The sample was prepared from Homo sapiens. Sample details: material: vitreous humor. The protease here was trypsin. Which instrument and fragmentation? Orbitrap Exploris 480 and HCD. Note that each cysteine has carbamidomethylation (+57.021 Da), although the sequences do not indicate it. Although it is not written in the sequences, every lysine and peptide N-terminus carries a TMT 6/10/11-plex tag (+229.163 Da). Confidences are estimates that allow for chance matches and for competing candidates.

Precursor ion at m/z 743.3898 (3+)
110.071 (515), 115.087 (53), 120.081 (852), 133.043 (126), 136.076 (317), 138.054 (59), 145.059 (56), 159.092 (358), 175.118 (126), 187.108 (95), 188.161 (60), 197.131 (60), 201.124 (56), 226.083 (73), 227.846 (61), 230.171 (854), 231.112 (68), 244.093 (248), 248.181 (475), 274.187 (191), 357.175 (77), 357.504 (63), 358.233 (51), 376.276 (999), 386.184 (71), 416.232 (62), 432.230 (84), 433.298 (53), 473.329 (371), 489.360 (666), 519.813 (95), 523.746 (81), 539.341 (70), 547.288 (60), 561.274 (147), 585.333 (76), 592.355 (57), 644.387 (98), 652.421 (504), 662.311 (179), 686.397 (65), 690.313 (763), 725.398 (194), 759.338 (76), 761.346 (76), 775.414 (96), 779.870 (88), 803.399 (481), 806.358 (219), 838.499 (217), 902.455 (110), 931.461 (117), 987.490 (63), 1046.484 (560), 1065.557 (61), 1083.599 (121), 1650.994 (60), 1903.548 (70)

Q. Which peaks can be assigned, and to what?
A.
376.276,y1
230.171,whole tag
690.313,b4
489.360,y2
1046.484,b7
652.421,y3
803.399,b5
159.092,imm W
136.076,imm Y
244.093,internal-QD
838.499,y4
561.274,b3
1083.599,y7
931.461,b6
187.108,internal-VS
432.230,b2
357.175,internal-IQD
145.059,internal-SG

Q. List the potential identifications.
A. SDEEIQDVSGTWYLK
Reliability: near certain